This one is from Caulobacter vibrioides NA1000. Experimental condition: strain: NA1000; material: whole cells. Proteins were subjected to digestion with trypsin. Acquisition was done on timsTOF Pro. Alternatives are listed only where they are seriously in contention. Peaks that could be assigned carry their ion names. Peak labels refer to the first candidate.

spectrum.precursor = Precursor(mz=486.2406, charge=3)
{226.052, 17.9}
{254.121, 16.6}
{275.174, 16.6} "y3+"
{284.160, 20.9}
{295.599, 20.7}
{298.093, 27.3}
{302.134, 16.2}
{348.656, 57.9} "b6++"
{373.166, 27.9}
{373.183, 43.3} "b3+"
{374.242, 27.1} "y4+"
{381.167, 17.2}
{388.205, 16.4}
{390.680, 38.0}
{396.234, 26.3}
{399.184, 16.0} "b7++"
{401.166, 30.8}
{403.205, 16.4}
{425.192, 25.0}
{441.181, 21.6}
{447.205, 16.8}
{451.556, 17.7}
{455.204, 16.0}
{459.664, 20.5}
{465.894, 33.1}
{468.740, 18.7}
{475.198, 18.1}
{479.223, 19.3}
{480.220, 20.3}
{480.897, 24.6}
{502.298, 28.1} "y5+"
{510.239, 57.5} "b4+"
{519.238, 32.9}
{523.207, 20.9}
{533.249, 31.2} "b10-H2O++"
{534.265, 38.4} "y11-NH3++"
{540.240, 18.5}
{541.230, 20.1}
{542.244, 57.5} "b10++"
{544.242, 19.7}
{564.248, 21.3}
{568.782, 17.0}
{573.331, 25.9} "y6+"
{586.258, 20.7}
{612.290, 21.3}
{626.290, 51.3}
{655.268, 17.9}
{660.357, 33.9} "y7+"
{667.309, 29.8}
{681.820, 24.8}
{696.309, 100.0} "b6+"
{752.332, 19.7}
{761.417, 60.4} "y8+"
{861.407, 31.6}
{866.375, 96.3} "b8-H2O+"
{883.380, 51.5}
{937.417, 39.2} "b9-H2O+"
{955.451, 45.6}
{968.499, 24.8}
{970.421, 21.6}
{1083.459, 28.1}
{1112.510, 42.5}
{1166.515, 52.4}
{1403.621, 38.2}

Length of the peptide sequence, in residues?
It has 14 residues.

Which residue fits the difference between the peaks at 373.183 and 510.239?
The distance between the peaks is 137.056, which fits the residue mass of histidine (H), 137.059.

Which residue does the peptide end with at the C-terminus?
K = lysine.

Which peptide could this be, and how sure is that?
RTDHGETSAQVAGK, 99%

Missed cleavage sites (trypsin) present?
Cleavage was missed after R1, for a total of 1.

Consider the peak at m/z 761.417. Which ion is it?
mz=761.417; ion=y8+; description=the last 8 residues (TSAQVAGK), charge 1+

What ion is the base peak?
You are looking at b6+ at m/z 696.309, which corresponds to the first 6 residues (RTDHGE), charge 1+.

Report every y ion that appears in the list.
y3, y4, y5, y6, y7 and y8.